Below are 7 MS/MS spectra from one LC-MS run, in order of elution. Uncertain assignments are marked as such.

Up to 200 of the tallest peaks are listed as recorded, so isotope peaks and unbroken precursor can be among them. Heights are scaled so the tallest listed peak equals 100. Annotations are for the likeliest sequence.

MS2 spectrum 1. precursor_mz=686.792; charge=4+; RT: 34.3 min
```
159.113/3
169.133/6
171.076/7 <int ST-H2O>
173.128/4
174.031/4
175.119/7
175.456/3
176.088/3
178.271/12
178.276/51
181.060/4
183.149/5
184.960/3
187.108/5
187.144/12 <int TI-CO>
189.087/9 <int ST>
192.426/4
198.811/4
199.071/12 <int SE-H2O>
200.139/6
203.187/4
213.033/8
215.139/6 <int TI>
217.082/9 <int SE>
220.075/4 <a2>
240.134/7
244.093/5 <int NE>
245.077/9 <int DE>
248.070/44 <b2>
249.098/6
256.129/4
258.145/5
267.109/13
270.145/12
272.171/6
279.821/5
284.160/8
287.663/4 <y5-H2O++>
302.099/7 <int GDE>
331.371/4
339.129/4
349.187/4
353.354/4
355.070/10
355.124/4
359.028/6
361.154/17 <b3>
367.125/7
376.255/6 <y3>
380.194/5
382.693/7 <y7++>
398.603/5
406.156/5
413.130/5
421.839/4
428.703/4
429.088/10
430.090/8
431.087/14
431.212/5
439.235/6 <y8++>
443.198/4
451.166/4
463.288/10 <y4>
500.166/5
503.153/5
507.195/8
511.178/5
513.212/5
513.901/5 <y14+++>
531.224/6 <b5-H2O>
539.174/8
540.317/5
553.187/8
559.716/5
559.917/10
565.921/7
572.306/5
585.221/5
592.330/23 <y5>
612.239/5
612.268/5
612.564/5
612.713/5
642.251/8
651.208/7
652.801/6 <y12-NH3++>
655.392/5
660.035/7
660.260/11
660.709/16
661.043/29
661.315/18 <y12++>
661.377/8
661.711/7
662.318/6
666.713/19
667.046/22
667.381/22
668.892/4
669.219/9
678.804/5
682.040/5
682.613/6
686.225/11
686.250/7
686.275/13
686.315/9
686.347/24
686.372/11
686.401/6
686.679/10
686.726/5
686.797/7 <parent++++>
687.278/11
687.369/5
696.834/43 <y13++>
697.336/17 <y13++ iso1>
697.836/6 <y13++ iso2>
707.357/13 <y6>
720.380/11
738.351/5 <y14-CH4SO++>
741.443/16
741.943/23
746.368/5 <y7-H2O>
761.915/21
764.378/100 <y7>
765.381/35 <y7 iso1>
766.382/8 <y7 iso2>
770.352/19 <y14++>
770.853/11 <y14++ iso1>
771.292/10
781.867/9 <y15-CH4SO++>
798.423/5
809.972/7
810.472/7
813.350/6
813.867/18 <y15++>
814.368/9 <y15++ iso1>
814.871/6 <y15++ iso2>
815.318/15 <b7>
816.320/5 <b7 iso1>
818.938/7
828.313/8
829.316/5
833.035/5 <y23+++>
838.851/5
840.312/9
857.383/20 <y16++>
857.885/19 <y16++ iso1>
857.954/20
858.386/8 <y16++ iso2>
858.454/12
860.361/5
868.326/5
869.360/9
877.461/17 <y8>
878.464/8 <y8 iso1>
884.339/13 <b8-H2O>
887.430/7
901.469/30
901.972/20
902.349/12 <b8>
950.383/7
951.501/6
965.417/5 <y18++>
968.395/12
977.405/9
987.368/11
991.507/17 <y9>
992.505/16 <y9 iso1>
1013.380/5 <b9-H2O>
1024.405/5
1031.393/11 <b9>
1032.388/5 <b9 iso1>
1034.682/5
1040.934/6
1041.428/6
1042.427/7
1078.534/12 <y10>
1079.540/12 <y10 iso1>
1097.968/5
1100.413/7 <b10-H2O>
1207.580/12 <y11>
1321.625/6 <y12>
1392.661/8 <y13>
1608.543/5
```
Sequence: SC(+57.02)LSTIESESSM(+15.99)ANESNIGDESTKK and an aluminium ion in place of three protons (+23.958 Da), position not fixed by the fragments [90%]

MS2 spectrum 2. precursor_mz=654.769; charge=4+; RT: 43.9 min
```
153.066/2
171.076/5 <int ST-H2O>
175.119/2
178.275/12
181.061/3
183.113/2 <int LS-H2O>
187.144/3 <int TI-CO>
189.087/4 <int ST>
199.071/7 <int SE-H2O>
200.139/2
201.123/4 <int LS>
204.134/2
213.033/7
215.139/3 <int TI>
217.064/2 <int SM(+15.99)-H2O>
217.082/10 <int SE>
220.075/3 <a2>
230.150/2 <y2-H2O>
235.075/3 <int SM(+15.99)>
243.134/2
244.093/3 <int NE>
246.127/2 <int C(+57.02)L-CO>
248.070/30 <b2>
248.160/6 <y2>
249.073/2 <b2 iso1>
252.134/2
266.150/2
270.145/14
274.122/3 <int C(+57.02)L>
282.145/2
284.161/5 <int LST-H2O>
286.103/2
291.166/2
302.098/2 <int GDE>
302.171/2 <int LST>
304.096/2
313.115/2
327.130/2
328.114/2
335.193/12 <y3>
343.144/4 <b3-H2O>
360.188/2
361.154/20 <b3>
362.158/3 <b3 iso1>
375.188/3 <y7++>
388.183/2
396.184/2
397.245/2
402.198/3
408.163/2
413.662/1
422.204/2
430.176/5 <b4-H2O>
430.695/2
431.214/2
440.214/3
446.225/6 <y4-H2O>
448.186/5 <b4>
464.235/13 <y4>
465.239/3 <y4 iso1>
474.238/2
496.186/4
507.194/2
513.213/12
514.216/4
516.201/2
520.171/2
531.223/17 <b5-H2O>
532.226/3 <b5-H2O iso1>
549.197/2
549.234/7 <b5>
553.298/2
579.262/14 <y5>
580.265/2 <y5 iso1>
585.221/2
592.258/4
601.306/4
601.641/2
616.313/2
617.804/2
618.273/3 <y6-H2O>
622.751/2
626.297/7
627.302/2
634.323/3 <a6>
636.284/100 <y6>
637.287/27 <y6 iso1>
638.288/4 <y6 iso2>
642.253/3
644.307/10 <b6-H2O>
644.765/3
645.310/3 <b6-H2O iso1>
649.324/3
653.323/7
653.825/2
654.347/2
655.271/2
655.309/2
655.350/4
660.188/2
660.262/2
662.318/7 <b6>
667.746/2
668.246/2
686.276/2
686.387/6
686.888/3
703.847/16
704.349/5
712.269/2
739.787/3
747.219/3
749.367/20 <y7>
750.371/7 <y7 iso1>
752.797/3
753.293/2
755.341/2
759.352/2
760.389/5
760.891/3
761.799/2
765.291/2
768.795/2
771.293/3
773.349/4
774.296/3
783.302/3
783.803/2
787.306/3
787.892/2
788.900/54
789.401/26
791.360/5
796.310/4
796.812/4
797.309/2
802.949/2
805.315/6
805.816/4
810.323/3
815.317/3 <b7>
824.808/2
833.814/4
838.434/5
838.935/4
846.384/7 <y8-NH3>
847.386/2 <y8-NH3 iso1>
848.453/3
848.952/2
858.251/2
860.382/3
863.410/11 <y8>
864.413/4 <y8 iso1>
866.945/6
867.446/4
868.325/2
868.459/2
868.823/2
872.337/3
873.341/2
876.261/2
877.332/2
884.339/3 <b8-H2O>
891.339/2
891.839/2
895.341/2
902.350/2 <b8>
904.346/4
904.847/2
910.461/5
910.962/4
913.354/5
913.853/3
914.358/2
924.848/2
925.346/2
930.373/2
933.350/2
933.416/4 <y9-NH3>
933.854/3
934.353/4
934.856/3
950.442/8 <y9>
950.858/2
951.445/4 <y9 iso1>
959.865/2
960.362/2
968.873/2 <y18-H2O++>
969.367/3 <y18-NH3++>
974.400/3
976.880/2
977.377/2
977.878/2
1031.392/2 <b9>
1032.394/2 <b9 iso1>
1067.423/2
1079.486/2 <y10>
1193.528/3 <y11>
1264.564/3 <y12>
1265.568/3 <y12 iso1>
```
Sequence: SC(+57.02)LSTIESESSM(+15.99)ANESNIGDESTK with an aluminium ion in place of three protons (+23.958 Da); the site is not settled [90%]

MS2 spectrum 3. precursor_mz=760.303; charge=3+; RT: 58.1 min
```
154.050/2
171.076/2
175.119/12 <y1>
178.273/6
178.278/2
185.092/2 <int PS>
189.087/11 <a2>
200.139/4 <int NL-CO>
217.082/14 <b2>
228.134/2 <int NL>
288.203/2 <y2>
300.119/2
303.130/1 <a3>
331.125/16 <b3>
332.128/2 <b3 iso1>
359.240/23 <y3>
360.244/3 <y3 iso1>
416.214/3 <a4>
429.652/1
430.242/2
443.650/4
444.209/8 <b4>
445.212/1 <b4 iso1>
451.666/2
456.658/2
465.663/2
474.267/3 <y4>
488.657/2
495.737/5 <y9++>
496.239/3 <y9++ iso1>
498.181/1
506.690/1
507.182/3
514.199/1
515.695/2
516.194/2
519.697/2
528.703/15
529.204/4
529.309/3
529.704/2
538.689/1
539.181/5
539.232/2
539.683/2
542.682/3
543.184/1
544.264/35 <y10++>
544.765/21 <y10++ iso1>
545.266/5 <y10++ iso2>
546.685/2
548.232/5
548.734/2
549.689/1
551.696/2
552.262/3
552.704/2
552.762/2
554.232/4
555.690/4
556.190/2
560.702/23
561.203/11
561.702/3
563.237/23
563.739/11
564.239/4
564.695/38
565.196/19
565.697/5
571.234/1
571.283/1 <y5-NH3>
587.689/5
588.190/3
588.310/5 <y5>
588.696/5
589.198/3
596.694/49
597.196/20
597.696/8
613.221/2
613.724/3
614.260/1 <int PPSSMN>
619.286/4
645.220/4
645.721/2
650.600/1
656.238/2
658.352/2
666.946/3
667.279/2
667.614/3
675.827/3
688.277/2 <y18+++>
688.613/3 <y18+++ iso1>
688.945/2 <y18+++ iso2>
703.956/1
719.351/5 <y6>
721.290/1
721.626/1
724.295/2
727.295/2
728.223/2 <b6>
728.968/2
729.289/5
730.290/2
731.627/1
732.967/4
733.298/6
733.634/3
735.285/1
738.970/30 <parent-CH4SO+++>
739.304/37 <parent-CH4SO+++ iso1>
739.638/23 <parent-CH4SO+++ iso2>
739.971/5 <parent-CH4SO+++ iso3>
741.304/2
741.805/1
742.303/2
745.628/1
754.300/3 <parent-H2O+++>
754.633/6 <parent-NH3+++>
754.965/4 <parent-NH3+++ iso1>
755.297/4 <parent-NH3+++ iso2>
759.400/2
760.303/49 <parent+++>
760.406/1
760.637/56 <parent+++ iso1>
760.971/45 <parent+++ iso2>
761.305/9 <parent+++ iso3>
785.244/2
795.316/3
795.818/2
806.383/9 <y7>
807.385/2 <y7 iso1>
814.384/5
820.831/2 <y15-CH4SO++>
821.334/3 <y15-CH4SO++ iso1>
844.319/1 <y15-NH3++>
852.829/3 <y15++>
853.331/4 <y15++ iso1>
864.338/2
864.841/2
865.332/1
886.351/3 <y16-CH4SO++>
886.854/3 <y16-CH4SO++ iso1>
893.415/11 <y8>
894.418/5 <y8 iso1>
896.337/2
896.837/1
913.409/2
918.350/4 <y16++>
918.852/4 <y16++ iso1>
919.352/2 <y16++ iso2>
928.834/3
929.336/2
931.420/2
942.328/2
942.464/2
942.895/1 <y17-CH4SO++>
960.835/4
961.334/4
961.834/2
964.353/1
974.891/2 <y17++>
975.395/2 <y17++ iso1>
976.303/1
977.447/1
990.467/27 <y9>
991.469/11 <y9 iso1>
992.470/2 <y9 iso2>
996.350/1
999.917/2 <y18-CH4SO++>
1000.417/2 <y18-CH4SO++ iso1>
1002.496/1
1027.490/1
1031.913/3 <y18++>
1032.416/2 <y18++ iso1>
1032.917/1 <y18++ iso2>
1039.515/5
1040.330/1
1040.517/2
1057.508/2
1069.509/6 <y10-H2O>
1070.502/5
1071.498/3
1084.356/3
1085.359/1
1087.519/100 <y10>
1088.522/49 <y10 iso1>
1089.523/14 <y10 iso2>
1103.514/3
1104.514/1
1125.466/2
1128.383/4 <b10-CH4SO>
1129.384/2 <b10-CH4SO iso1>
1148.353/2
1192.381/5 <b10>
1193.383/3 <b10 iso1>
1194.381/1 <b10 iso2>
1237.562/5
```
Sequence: SENLMDTTM(+15.99)DPPSSMNDALR and a calcium ion in place of two protons (+37.947 Da), position not fixed by the fragments [90%]

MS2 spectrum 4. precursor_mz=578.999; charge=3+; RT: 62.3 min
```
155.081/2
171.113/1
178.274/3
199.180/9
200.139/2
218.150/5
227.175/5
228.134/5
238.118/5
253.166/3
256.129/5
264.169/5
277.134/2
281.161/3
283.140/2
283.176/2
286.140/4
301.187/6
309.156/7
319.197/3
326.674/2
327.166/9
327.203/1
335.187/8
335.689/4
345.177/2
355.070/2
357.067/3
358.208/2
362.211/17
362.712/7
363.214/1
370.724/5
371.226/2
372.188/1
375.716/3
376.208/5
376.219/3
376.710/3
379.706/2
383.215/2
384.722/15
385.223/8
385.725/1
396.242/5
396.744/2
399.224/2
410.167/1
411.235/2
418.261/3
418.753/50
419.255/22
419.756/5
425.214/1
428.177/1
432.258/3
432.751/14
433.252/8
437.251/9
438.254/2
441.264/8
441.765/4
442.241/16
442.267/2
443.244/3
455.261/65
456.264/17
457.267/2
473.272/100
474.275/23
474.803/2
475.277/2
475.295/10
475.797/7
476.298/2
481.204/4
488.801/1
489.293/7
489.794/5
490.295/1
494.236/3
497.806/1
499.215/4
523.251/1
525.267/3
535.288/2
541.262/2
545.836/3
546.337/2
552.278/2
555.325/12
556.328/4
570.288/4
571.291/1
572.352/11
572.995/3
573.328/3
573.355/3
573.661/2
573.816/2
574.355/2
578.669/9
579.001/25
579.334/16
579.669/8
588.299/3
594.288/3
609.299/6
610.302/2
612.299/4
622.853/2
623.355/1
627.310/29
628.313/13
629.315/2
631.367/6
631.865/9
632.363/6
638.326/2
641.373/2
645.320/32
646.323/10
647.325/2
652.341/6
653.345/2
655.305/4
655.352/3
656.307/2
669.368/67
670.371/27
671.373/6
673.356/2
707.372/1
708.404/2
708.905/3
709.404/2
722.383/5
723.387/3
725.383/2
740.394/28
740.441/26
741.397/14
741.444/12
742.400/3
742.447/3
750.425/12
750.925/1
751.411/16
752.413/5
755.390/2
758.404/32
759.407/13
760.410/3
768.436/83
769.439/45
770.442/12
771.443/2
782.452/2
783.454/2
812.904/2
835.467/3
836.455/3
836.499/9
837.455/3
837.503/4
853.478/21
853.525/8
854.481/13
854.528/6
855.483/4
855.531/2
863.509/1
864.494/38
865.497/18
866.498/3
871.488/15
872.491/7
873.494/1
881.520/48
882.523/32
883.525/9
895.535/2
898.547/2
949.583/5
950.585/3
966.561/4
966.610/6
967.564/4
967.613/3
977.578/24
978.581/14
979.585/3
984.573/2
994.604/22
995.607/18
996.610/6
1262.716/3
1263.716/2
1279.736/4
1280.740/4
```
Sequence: unidentified

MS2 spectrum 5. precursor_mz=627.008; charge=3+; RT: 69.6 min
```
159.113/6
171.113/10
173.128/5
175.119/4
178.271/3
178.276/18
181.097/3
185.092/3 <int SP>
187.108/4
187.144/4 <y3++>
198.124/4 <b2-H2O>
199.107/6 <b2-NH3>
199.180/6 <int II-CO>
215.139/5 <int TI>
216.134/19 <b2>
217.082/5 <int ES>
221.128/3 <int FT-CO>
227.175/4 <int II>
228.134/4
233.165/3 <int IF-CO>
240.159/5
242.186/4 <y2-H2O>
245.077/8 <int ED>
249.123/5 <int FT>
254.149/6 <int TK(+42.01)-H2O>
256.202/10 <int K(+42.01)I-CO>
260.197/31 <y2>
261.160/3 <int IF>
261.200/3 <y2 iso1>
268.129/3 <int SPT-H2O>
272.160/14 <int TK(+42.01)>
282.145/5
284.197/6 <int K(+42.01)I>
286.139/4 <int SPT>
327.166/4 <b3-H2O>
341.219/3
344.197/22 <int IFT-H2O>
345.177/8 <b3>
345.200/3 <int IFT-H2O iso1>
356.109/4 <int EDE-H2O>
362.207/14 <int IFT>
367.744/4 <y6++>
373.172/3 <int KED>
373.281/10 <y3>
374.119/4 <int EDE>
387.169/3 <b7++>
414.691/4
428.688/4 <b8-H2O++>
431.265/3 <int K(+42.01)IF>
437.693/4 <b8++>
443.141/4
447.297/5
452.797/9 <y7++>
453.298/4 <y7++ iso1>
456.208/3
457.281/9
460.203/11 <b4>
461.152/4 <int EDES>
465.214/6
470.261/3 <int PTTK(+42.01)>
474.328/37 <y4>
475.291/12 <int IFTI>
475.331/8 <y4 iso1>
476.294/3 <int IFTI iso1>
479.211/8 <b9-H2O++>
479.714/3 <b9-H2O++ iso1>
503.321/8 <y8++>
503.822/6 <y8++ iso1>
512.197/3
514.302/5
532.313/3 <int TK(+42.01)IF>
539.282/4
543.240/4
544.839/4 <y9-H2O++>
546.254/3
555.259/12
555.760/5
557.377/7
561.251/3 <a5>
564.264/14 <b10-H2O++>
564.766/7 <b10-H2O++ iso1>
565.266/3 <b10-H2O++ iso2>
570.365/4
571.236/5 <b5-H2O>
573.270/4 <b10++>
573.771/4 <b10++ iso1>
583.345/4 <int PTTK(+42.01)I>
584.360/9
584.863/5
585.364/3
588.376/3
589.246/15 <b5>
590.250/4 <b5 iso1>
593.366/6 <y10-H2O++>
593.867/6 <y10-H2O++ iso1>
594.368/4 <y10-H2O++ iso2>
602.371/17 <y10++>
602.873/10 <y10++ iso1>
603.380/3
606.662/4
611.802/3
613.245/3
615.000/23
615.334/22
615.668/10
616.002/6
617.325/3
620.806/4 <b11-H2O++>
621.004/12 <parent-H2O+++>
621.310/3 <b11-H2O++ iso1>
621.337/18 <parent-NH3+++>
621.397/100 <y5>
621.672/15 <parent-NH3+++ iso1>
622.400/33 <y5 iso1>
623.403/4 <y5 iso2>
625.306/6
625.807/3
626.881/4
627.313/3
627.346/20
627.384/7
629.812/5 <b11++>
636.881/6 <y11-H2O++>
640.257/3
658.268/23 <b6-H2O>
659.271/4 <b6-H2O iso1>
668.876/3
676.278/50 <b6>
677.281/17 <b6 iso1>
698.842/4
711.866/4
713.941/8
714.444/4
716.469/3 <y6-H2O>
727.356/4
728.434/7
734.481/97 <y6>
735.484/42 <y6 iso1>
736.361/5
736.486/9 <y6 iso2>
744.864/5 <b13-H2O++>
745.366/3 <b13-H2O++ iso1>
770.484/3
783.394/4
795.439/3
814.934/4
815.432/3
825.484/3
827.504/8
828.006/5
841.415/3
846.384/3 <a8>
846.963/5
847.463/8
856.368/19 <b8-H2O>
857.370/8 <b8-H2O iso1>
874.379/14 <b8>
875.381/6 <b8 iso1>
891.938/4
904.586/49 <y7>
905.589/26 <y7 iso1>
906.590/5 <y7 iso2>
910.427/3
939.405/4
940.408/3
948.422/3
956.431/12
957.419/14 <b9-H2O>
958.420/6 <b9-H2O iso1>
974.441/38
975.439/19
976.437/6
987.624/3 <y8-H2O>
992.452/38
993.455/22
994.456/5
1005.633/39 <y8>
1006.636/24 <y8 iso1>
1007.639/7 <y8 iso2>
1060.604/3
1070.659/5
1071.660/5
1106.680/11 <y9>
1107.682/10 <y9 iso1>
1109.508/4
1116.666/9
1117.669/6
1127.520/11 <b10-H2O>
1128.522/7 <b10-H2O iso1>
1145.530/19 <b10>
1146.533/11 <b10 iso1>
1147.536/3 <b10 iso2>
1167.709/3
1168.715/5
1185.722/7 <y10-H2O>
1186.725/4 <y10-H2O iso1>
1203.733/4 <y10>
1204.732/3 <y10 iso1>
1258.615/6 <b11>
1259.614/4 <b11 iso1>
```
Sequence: SKEDESPTTK(+42.01)IFTIIK [90%]
Backbone bonds with an ion: 13 of 15
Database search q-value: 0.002

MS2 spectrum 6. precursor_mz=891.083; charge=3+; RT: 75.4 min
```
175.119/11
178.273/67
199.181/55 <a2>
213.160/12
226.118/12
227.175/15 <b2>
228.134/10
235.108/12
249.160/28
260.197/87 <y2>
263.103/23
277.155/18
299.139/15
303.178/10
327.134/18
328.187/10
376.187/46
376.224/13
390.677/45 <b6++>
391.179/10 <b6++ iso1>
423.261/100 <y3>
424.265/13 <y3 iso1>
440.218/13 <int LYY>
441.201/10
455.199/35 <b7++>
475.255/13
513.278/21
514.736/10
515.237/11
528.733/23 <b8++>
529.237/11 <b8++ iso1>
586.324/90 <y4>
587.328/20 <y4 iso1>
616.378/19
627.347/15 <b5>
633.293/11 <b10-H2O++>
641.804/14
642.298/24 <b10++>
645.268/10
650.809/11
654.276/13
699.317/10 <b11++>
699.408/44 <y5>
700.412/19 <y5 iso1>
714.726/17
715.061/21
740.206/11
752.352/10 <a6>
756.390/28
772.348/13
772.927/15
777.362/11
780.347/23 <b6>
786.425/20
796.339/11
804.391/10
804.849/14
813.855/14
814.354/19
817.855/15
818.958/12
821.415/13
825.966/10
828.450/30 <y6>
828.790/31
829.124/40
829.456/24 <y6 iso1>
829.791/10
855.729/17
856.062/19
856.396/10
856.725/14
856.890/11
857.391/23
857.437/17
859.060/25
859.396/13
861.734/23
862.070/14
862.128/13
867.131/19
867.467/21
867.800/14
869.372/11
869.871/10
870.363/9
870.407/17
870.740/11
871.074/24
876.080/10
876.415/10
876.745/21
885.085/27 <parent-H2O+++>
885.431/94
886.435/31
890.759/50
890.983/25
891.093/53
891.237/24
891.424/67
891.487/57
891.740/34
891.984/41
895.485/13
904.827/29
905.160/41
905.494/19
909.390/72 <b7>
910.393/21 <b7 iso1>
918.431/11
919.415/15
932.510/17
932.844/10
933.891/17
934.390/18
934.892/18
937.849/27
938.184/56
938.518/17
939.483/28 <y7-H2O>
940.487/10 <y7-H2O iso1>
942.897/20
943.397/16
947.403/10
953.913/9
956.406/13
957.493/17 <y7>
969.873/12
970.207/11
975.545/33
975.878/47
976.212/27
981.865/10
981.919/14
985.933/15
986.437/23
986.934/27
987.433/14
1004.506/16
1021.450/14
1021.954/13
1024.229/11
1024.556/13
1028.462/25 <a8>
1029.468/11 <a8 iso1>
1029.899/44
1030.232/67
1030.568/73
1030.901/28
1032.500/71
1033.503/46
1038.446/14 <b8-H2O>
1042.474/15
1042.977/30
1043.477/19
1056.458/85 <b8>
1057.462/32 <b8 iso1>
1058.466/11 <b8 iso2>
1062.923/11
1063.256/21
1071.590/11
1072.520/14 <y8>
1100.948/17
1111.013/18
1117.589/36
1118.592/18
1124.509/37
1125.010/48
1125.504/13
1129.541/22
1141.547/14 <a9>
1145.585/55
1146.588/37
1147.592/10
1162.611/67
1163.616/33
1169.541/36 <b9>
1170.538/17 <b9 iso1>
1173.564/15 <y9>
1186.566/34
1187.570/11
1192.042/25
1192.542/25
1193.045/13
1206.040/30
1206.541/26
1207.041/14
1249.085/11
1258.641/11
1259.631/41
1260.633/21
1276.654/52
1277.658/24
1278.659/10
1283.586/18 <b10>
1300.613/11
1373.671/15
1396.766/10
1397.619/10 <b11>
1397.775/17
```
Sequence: ILDEREEFINNTTDEELYYIK and an aluminium ion in place of three protons (+23.958 Da), position not fixed by the fragments [90%]

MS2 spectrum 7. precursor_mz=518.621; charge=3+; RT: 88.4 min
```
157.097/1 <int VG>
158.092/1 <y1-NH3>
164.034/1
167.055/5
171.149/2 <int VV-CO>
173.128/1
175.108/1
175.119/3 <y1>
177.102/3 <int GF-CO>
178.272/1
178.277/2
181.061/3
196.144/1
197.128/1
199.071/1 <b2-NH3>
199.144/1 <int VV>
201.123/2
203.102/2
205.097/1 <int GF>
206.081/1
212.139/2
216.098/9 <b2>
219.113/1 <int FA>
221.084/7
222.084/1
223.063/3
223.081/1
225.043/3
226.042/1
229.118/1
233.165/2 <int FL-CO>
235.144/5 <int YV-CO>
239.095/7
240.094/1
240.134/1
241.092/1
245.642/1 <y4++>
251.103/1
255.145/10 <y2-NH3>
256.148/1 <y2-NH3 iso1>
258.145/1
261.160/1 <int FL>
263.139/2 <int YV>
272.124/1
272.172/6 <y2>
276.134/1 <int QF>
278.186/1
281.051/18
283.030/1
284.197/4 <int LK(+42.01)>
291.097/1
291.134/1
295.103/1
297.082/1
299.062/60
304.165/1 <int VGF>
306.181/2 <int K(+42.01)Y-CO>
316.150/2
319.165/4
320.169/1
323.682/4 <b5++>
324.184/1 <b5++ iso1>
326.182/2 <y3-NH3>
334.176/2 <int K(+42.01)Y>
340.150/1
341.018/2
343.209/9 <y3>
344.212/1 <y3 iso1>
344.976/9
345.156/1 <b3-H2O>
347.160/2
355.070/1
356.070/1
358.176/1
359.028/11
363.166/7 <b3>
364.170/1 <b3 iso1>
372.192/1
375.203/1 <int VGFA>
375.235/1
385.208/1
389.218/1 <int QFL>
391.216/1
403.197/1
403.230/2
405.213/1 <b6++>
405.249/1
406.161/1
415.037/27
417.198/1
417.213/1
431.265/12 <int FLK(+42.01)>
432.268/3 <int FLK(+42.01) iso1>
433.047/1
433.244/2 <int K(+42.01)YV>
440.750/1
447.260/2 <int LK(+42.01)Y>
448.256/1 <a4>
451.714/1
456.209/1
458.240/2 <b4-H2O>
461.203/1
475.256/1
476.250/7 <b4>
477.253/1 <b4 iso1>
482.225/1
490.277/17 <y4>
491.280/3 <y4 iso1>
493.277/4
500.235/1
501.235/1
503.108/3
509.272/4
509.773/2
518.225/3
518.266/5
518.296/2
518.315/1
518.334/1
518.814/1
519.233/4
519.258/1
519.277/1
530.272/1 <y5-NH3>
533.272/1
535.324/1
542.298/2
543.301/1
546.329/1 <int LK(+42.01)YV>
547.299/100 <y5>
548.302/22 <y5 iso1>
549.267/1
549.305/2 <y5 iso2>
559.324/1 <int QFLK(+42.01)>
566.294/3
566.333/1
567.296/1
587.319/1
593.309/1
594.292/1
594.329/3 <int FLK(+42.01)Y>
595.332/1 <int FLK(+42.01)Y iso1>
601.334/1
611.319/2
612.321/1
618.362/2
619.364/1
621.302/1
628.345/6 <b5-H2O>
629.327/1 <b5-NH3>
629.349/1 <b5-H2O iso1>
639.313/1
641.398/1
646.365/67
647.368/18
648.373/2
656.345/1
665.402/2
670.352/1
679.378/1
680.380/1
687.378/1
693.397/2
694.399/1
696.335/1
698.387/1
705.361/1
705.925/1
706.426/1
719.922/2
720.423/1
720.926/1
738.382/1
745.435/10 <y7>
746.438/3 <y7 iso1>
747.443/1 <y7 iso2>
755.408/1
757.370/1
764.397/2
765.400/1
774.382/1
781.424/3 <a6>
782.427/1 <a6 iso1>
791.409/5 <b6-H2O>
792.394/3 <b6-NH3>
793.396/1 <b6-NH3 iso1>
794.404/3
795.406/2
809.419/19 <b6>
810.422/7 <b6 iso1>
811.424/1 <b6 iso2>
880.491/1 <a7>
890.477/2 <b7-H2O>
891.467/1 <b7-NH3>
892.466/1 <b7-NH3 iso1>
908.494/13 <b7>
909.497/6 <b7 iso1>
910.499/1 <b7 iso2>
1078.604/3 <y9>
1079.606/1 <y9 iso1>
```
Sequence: SQFLK(+42.01)YVVGFAPR [90%]
Backbone bonds with an ion: 11 of 12
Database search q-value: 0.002

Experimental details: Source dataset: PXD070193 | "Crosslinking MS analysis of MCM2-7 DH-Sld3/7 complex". organism=Saccharomyces cerevisiae. Sample conditions: run type: fraction series; material: purified MCM2-7 double hexamer-Sld3/Sld7 protein complex; treatment: BS3 crosslinking; dose: 5 mM BS3; extract: tryptic peptides, size exclusion enriched crosslinked peptides; fraction: SEC fraction 9. Proteins were digested with trypsin. Acquisition was done on Orbitrap Fusion Lumos.